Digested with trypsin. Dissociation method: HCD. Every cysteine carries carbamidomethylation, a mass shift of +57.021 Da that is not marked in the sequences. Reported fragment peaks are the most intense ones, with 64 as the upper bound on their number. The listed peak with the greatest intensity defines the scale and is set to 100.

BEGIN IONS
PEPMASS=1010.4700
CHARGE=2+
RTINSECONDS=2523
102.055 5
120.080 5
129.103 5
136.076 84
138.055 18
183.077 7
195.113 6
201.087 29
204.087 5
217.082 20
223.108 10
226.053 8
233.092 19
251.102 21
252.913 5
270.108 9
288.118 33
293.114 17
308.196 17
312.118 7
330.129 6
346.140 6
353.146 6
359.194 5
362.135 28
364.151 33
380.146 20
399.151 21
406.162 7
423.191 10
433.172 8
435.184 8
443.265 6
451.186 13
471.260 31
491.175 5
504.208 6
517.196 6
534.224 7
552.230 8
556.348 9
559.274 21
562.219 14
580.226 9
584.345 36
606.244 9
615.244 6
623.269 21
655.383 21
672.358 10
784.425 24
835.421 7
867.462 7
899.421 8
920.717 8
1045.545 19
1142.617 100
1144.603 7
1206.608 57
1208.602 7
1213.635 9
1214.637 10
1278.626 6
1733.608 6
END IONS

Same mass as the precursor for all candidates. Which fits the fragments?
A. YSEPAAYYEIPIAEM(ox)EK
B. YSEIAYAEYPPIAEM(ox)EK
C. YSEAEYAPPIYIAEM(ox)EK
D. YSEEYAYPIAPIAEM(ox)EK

C fits best.

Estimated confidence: firm, 99%
Annotated peaks: 423.191 -> y3, 552.230 -> y4, 623.269 -> y5, 899.421 -> y7, 1206.608 -> y10, 251.102 -> b2, 380.146 -> b3, 451.186 -> b4, 580.226 -> b5, 129.103 -> y1-18, 359.194 -> y3-64, 406.162 -> y3-17, 534.224 -> y4-18, 559.274 -> y5-64, 606.244 -> y5-17, 672.358 -> y6-64, 835.421 -> y7-64, 1142.617 -> y10-64, 233.092 -> b2-18, 362.135 -> b3-18, 433.172 -> b4-18, 562.219 -> b5-18, 223.108 -> a2, 270.108 -> internal-SEA-18, 288.118 -> internal-SEA, 308.196 -> internal-PPI, 312.118 -> internal-EAE-18, 330.129 -> internal-EAE, 346.140 -> internal-AEY-18, 364.151 -> internal-AEY, 471.260 -> internal-PPIY, 584.345 -> internal-PPIYI, 655.383 -> internal-PPIYIA, 102.055 -> Imm-E, 136.076 -> Imm-Y